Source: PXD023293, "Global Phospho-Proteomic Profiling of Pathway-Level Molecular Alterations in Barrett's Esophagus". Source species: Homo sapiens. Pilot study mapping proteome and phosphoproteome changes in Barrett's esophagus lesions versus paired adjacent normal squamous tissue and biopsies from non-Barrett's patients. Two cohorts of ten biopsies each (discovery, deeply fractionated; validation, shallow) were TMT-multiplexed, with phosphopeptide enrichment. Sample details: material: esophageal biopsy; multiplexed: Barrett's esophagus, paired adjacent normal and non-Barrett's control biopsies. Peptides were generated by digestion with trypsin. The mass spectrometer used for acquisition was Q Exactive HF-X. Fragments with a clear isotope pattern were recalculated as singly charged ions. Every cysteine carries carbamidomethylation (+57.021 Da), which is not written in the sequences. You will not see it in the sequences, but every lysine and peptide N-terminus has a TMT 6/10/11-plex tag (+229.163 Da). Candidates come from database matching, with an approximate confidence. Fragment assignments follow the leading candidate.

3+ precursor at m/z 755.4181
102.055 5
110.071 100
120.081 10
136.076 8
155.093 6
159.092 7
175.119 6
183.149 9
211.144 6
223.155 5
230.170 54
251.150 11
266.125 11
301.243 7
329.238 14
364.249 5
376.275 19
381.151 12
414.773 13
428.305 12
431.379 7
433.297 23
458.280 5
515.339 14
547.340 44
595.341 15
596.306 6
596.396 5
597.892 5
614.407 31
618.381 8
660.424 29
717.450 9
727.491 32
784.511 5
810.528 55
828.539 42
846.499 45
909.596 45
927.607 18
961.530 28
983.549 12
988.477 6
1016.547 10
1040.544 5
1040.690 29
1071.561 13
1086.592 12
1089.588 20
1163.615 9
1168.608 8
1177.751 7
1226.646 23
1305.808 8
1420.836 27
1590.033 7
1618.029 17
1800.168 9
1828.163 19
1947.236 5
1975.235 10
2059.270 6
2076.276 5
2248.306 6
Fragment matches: 175.119 [y(1) +R], 1040.544 [y(9)], 1168.608 [y(10) +Q], 547.340 [b(3) +LFG], 618.381 [b(4) +A], 717.450 [b(5) +V], 846.499 [b(6) +E], 983.549 [b(7) +H], 102.055 [immonium E], 110.071 [immonium H], 120.081 [immonium F], 136.076 [immonium Y], 230.170 [cleaved tag]
Candidate: LFGAVEHLQLANSYGLFR (0.90)
Modifications: only the fixed ones; Molecular formula: C103[13C]4H163N26[15N]O27; Calculated monoisotopic mass: 2263.2316 Da; Explained intensity: 29%; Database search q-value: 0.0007; Organism: Homo sapiens; Residues whose order the peaks leave open: L1-G3, L10-F17